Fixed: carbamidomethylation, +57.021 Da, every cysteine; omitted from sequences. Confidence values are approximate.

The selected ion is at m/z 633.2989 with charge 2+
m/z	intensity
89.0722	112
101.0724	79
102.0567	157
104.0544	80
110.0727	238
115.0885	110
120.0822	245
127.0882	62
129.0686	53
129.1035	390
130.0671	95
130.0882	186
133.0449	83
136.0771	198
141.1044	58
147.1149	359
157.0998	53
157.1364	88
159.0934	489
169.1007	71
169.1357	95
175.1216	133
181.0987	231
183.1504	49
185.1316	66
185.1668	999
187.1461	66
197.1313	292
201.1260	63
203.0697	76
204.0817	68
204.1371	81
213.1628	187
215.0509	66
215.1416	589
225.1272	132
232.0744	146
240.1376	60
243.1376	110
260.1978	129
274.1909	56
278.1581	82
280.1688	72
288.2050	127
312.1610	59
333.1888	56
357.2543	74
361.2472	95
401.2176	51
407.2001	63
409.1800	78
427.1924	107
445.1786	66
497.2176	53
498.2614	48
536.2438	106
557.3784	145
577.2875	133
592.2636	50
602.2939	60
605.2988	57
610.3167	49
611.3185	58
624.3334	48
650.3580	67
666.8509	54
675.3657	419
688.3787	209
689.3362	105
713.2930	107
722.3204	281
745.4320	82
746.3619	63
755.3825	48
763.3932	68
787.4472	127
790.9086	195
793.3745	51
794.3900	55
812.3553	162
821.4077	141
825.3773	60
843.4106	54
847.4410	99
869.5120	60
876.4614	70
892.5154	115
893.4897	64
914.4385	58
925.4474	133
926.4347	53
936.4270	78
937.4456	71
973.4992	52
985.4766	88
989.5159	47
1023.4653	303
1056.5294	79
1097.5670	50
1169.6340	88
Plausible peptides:
  EISDVWEEMK (99%)
Mods: none
Precursor mass error: +14.8 ppm
Intensity explained: 30%
Protein: Spectrin beta chain, non-erythrocytic 1 (SPTBN1, Q01082)
Location: 1039-1048
Species: Homo sapiens
Peptide ends: one end was not made by the enzyme
Residues whose order the peaks leave open: E1-I2
Annotated peaks: 147.1149 (y1), 278.1581 (y2), 407.2001 (y3), 536.2438 (y4), 722.3204 (y5), 821.4077 (y6), 936.4270 (y7), 1023.4653 (y8), 243.1376 (b2), 129.1035 (y1-H2O), 130.0882 (y1-NH3), 225.1272 (b2-H2O), 312.1610 (b3-H2O), 427.1924 (b4-H2O), 102.0567 (a1), 215.1416 (a2), 445.1786 (internal WEE), 104.0544 (imm. M), 159.0934 (imm. W)

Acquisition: The sample analysed here came from Homo sapiens. Conditions of this sample: strain: HK-2; material: cells. The peptides result from digestion with trypsin. How were the spectra acquired? On Q Exactive, using HCD.